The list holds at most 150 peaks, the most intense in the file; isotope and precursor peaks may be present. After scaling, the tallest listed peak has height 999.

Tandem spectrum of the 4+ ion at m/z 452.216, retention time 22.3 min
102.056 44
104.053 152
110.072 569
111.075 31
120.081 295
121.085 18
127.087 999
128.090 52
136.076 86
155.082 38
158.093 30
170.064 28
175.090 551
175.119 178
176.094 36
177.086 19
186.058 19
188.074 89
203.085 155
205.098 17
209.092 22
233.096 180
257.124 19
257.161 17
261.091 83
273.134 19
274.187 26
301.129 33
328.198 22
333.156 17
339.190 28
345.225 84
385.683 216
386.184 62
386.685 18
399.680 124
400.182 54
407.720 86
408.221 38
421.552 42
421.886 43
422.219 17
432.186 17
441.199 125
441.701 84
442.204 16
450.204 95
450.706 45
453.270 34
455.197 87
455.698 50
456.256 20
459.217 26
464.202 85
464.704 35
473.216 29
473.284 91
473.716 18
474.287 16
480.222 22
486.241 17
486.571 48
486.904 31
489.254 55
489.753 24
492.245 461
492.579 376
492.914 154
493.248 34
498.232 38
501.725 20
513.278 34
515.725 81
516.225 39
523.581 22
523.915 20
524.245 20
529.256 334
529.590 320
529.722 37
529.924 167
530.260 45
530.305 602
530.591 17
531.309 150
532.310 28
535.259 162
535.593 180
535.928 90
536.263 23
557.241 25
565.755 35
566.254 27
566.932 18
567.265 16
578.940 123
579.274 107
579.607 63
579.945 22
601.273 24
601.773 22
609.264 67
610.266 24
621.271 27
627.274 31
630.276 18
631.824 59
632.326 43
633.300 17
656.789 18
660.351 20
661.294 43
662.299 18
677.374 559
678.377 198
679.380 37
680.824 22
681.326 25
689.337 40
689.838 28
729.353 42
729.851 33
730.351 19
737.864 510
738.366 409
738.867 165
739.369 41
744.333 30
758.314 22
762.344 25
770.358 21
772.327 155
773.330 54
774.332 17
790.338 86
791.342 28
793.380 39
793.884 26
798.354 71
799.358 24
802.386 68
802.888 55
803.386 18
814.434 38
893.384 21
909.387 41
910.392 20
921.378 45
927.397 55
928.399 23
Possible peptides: {"AMEPDREYHFGQAVR": 0.99}
Modified residues: none
Chemical formula: C78H116N24O24S
Monoisotopic mass: 1804.8315 Da
Share of listed intensity explained: 64%
Bonds covered: 13 of 14
Protein match: Complement factor H (CFH, P08603)
Protein positions: 161-175
Neutral mass: 1804.835 Da
Identified fragments: 530.31 [y5]; 110.07 [immonium H]; 677.37 [y6]; 175.09 [a2]; 737.86 [y12++]; 492.25 [y12+++]; 738.37 [y12++ isotope]; 492.58 [y12+++ isotope]; 120.08 [immonium F]; 678.38 [y6 isotope]; 535.59 [y13+++ isotope]; 233.10 [ME-CO internal]; 175.12 [y1]; 738.87 [y12++ 2nd isotope]; 535.26 [y13+++]; 203.09 [b2]; 492.91 [y12+++ 2nd isotope]; 104.05 [immonium M]; 531.31 [y5 isotope]; 578.94 [y14+++]; 579.27 [y14+++ isotope]; 473.28 [y4]; 535.93 [y13+++ 2nd isotope]; 136.08 [immonium Y]; 407.72 [y7++]; 345.23 [y3]; 261.09 [ME internal]; 798.35 [PDREYH internal]; 802.39 [y13++]; 579.61 [y14+++ 2nd isotope]; 631.82 [y10++]; 489.25 [y8++]; 802.89 [y13++ isotope]; 102.06 [immonium E]; 421.89 [y10+++ isotope]; 632.33 [y10++ isotope]; 661.29 [PDREY internal]; 421.55 [y10+++]; 729.35 [y12-NH3++]; 739.37 [y12++ 3rd isotope]; 689.34 [y11++]; 793.38 [y13-H2O++]; 498.23 [EPDR internal]; 814.43 [y7]; 408.22 [y7++ isotope]; 679.38 [y6 2nd isotope]; 176.09 [a2 isotope]; 493.25 [y12+++ 3rd isotope]; 513.28 [y5-NH3]; 729.85 [y12-NH3++ isotope]; 301.13 [YH internal]; 111.08 [immonium H isotope]; 158.09 [y1-NH3]; 689.84 [y11++ isotope]; 532.31 [y5 2nd isotope]; 339.19 [y6++]; 274.19 [y2]; 793.88 [y13-H2O++ isotope]; 681.33 [y11-NH3++ isotope]; 799.36 [PDREYH internal isotope]; 489.75 [y8++ isotope]; 536.26 [y13+++ 3rd isotope]; 579.95 [y14+++ 3rd isotope]; 328.20 [y3-NH3]; 680.82 [y11-NH3++]; 758.31 [b13-NH3++]; 660.35 [y6-NH3]; 456.26 [y4-NH3]; 730.35 [y12-NH3++ 2nd isotope]; 257.12 [GQA internal]; 273.13 [YH-CO internal]; 121.09 [immonium F isotope]; 662.30 [PDREY internal isotope]; 803.39 [y13++ 2nd isotope]; 333.16 [FGQ internal]; 422.22 [y10+++ 2nd isotope]; 257.16 [y2-NH3]; 205.10 [FG internal]; 474.29 [y4 isotope]

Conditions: Organism(s): Homo sapiens. The sample: material: blood plasma. Fragment ions were generated by HCD.